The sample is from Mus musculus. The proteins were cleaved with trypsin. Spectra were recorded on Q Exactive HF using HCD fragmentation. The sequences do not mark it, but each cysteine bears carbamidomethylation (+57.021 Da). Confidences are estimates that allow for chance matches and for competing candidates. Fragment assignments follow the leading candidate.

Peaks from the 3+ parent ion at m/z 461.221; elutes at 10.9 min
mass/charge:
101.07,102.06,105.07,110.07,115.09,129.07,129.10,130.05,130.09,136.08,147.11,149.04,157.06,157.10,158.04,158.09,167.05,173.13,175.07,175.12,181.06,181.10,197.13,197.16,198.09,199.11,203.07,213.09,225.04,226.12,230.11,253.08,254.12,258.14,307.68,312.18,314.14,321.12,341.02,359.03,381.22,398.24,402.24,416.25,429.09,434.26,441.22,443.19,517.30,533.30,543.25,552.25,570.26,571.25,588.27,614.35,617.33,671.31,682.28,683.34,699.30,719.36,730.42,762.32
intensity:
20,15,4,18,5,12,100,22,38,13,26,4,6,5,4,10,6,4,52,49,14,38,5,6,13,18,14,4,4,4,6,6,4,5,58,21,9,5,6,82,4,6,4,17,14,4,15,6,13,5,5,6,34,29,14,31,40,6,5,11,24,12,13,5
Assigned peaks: none made
First choice: unidentified
Measured neutral mass: 1380.641 Da